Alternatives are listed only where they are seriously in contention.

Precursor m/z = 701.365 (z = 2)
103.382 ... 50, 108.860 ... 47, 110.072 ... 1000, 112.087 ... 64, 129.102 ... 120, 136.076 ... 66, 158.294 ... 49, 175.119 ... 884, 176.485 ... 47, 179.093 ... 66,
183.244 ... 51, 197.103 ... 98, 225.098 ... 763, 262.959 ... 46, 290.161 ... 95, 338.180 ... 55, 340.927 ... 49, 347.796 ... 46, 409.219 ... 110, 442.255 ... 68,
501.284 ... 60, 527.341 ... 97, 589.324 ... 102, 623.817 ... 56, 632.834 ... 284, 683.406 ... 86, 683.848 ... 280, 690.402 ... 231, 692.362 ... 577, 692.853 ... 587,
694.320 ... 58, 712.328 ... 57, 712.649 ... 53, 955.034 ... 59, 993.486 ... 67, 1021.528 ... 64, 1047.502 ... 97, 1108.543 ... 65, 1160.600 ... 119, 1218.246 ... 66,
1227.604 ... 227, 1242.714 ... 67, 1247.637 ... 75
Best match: HSLASSEYPVRR
Certainty: confident
Modified residues: none
Calculated monoisotopic mass: 1400.7161 Da
Share of listed intensity explained: 77%
Backbone bonds with an ion: 7 of 11
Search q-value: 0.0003
Taxon: Homo sapiens
Observed mass: 1400.715 Da
Residues the ladder does not order: S5-E7, P9-R11
Explained peaks: imm(H) (110.072), imm(R-NH3) (112.087), imm(Y) (136.076), y1 (175.119), a2 (197.103), b2 (225.098), b3 (338.180), b4 (409.219), y4 (527.341), y10^2 (589.324), y11^2 (632.834), y5 (690.402), prec-H2O^2 (692.362), prec-NH3^2 (692.853), b7-H2O (694.320), b7 (712.328), y9-NH3 (1047.502), y10-NH3 (1160.600), b11 (1227.604), y11-NH3 (1247.637)

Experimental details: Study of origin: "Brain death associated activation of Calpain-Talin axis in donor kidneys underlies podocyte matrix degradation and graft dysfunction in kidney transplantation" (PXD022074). Sample organism: Homo sapiens. The sample: run type: fraction series; material: kidney cortex biopsy, pooled; fraction: gel slice 15. Digestion enzyme: trypsin. The data come from Q Exactive HF.